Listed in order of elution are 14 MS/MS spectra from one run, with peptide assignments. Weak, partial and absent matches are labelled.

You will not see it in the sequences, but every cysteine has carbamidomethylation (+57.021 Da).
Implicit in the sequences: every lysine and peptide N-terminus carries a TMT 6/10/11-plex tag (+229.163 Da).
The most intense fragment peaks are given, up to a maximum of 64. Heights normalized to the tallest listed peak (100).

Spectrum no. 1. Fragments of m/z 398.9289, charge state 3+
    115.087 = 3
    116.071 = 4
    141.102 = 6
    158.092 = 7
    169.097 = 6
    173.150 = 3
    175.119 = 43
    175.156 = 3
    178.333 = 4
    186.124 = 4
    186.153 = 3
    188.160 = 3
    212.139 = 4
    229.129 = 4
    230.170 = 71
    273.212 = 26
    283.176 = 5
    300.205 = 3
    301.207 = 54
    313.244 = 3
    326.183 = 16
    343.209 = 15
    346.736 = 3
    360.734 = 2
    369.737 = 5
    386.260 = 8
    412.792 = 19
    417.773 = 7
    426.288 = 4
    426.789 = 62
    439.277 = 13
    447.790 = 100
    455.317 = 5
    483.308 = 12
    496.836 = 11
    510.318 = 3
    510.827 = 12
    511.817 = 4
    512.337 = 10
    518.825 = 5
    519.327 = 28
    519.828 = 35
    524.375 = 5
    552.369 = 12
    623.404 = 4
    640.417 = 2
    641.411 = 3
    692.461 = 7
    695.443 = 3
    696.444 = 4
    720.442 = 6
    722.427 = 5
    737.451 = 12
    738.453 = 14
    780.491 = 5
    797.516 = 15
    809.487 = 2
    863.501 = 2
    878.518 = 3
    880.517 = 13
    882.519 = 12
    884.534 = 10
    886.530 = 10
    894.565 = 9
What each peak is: 175.12 is y1, 343.21 is y3, 797.52 is y5, 894.57 is y6, 447.79 is y6(2+), 301.21 is b1, 426.79 is b4(2+), 158.09 is y1-17, 229.13 is y2-17, 326.18 is y3-17, 780.49 is y5-17, 439.28 is y6-17(2+), 273.21 is a1, 141.10 is internal PA-28, 169.10 is internal PA, 455.32 is internal PK, 552.37 is internal PPK, 623.40 is internal PKPA, 230.17 is whole tag
Assignment: APPKPAR
Match confidence: low
Not ruled out: -

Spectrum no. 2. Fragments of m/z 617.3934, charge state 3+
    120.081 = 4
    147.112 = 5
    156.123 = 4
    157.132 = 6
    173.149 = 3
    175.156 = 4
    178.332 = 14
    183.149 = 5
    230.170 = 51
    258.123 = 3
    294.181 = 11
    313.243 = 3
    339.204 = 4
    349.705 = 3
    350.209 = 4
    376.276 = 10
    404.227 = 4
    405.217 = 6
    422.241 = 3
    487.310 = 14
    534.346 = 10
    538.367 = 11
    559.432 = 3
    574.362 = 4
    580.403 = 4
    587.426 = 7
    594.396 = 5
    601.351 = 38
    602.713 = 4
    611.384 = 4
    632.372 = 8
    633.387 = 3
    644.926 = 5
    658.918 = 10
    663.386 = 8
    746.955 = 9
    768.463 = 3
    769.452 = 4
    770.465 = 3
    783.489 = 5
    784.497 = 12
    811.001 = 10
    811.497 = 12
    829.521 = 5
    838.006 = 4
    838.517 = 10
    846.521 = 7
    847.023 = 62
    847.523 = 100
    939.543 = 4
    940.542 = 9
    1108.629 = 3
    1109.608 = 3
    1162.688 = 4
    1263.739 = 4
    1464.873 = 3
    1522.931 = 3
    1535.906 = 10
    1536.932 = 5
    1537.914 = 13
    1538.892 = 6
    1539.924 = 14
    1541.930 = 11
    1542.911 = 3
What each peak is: 376.28 is y1, 534.35 is y3, 663.39 is y4, 1263.74 is y7, 632.37 is y7(2+), 587.43 is b1, 594.40 is b4(2+), 658.92 is b5(2+), 559.43 is a1, 611.38 is p-18(3+), 230.17 is whole tag
Assignment: KGWKEGTK
Match confidence: high
Not ruled out: -

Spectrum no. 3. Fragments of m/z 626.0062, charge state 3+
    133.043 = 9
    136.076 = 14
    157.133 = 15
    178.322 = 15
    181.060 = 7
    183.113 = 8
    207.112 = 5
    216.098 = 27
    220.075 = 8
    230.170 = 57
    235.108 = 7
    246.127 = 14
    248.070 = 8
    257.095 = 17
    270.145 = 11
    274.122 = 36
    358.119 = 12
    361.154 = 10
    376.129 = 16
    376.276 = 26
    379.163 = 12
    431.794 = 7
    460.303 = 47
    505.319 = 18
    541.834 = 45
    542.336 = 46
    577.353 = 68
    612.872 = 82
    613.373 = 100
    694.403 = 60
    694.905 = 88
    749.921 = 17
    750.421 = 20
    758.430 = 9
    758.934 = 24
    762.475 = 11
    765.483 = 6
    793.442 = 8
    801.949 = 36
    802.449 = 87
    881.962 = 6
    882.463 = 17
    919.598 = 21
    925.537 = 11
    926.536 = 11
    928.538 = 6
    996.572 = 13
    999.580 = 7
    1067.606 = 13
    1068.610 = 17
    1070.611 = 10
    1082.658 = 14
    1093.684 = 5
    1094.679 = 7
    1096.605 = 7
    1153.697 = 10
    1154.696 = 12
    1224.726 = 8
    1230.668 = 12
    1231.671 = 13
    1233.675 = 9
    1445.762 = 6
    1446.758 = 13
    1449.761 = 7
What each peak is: no assignments
Assignment: unknown

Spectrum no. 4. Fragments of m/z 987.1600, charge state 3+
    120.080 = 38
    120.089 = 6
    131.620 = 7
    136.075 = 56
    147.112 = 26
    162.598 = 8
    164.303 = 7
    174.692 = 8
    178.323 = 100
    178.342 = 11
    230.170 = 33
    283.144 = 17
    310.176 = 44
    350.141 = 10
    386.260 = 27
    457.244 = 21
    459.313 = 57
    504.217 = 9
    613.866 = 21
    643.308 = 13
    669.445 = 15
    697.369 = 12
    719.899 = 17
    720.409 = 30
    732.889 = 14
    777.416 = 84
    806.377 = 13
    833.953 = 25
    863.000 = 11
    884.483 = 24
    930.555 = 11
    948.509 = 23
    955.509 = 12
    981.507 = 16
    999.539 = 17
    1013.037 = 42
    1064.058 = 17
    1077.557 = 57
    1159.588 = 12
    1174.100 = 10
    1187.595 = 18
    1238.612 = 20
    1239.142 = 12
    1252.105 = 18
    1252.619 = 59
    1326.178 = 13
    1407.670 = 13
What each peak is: no assignments
Assignment: no reliable match

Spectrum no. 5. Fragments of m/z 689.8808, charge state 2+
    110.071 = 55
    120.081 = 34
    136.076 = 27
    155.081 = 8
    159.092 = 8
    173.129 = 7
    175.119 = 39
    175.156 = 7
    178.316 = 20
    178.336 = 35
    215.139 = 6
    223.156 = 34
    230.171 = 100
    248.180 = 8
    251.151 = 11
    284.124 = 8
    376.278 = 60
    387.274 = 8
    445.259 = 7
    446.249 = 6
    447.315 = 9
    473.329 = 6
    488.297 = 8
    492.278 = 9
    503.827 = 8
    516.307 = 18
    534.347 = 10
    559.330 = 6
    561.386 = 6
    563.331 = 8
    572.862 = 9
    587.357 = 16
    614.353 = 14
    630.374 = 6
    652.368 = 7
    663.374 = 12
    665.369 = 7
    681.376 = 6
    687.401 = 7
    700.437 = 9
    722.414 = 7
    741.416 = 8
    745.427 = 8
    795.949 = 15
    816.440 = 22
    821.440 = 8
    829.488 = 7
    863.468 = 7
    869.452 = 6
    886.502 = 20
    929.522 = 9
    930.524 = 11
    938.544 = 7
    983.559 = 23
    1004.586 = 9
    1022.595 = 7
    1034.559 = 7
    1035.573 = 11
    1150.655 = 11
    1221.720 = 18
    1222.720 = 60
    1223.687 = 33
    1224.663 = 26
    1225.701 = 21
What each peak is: 175.12 is y1, 563.33 is y4, 559.33 is b3, 816.44 is b5, 929.52 is b6, 681.38 is p-17(2+), 120.08 is Imm-F, 230.17 is whole tag
Assignment: LSEQELQFR
Match confidence: low
Not ruled out: DTLQEIFQR [very low]

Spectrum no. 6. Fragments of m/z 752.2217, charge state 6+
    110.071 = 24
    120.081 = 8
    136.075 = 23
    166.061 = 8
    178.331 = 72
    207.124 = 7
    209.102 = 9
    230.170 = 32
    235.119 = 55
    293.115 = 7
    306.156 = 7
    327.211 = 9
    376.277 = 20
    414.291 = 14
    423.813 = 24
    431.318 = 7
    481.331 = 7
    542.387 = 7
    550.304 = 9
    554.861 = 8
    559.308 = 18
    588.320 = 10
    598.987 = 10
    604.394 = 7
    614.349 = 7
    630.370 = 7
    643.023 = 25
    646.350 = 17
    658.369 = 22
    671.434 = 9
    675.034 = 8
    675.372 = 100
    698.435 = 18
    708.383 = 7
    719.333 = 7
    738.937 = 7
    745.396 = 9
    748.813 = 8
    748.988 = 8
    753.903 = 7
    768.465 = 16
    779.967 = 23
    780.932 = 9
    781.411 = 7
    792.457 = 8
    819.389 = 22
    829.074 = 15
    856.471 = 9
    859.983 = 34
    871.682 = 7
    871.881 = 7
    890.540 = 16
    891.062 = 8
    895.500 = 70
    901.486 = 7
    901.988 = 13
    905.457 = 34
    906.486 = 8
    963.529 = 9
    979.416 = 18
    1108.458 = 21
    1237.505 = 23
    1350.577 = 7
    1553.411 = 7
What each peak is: no assignments
Assignment: unknown

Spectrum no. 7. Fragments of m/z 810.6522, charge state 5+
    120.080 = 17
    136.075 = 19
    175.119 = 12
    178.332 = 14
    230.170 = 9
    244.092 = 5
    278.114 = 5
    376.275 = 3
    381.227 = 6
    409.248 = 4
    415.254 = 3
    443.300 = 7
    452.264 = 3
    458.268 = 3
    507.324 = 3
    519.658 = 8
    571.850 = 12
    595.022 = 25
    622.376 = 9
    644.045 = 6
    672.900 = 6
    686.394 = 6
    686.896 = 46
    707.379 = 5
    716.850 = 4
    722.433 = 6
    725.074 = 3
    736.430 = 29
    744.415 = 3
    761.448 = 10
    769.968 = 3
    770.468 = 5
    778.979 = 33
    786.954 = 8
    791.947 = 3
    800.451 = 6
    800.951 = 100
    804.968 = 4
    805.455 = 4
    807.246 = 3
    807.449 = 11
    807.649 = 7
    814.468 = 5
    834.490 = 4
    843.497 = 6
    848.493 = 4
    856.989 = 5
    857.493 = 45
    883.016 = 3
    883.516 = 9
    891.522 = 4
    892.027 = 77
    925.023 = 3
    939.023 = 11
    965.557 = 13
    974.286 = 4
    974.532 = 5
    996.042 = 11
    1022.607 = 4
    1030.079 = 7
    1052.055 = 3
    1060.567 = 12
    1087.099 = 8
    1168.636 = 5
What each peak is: no assignments
Assignment: no confident match

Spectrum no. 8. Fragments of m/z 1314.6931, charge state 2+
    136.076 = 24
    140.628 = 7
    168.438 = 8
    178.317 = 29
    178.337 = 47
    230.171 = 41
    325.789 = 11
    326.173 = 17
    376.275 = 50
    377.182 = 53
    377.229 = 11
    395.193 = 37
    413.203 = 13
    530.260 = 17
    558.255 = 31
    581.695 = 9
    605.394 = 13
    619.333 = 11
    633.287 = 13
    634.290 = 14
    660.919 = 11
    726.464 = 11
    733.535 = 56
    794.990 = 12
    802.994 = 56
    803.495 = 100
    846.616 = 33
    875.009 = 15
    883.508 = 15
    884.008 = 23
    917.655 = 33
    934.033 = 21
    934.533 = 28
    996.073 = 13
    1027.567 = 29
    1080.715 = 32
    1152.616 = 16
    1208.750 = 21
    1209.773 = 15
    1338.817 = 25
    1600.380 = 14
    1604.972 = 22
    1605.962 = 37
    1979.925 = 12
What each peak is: no assignments
Assignment: no peptide assigned

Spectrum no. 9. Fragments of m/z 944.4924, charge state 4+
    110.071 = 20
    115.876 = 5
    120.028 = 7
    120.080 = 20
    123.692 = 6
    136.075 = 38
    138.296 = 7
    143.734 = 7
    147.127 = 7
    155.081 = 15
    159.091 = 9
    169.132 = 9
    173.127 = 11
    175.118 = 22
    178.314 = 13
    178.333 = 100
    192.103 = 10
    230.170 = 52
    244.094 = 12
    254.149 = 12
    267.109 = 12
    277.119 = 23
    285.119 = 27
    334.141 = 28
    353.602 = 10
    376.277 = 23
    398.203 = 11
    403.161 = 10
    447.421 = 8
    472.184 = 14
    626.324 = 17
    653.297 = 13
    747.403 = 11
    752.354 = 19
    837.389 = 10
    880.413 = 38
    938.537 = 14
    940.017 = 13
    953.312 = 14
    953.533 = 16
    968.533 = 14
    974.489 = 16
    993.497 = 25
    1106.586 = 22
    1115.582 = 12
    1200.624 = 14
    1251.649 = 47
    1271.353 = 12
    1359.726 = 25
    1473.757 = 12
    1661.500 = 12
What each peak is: no assignments
Assignment: unassigned

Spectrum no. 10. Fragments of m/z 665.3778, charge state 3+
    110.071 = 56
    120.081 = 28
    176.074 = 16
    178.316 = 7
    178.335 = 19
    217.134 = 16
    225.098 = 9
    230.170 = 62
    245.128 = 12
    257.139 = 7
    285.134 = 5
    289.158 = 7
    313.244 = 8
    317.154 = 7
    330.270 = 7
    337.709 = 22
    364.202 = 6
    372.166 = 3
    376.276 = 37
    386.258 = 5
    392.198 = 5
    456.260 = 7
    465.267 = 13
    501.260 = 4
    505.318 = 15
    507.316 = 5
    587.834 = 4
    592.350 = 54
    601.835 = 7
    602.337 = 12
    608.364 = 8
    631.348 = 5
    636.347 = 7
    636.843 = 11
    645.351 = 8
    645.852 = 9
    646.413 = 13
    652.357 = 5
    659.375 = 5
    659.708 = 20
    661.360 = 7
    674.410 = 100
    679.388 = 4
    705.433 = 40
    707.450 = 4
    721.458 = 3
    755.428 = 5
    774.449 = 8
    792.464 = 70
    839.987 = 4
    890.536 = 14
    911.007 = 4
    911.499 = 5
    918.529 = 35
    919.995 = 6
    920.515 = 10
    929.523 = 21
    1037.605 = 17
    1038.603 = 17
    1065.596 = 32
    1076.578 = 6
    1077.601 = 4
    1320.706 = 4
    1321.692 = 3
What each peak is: no assignments
Assignment: unassigned

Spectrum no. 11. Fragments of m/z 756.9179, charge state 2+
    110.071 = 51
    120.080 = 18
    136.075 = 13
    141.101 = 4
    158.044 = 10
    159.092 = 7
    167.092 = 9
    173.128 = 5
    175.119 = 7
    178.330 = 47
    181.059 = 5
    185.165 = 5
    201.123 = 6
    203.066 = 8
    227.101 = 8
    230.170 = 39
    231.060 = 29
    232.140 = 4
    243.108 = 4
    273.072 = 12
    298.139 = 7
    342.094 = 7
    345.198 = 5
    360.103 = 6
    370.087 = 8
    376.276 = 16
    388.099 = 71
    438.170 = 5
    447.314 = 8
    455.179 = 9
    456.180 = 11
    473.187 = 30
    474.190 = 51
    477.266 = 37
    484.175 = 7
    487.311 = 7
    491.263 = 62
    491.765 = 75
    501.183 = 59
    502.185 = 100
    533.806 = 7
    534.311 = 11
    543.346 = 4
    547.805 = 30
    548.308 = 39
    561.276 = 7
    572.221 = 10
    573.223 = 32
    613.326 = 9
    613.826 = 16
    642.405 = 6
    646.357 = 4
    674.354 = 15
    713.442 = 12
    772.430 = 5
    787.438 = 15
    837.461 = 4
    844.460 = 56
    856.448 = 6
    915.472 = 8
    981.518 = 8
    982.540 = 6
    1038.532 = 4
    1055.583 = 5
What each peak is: no assignments
Assignment: no reliable match

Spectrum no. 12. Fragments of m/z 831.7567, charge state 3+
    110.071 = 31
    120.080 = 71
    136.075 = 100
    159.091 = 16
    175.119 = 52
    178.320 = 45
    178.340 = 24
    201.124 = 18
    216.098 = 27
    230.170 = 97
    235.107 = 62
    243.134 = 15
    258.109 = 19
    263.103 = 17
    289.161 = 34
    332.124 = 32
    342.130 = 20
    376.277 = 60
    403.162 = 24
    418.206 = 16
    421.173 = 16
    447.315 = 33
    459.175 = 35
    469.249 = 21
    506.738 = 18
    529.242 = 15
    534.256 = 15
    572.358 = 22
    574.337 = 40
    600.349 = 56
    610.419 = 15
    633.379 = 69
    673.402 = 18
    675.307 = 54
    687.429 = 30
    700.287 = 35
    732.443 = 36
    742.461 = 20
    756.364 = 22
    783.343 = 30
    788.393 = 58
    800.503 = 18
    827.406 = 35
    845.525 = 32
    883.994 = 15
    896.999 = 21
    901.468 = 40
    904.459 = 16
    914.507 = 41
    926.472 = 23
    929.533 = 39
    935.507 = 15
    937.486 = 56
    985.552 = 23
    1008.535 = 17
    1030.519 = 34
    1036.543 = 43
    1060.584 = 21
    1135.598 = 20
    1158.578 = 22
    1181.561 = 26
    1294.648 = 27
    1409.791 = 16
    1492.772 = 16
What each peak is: no assignments
Assignment: no reliable match

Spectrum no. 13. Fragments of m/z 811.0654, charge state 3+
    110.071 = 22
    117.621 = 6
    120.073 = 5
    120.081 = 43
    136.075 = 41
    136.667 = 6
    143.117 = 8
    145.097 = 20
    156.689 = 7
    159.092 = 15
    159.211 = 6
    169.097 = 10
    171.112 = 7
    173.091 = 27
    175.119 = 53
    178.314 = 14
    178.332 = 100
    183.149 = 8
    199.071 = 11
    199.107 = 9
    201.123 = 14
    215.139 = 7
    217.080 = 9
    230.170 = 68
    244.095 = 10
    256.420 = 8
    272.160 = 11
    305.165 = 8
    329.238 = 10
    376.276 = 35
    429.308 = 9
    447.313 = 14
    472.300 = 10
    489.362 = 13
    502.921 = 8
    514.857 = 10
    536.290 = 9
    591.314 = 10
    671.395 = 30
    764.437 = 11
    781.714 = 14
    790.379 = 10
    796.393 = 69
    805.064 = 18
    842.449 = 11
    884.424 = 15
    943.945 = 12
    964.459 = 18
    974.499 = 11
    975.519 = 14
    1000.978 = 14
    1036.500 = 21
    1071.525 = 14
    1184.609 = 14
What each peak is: no assignments
Assignment: no reliable match

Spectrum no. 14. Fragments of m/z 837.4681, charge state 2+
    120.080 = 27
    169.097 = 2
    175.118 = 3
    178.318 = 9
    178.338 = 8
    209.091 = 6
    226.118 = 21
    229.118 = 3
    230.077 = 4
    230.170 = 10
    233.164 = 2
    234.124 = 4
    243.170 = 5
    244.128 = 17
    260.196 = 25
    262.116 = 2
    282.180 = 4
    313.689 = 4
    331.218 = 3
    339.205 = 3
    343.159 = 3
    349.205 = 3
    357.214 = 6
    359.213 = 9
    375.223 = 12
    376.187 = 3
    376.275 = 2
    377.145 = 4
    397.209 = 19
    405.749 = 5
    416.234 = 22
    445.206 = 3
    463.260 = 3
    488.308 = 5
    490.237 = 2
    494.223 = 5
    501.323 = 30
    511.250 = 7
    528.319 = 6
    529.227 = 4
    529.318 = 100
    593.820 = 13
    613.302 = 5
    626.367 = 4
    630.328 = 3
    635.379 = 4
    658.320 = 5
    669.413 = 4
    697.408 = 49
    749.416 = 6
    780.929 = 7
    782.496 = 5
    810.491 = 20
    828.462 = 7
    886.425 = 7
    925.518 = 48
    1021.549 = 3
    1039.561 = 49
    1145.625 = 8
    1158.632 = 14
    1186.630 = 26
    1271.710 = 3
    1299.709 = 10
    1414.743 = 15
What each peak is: no assignments
Assignment: unassigned

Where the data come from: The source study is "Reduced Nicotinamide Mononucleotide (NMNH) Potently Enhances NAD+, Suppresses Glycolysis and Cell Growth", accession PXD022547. The sample was taken from Homo sapiens. Proteolytic enzyme: trypsin. Acquisition: HCD on Orbitrap Fusion Lumos.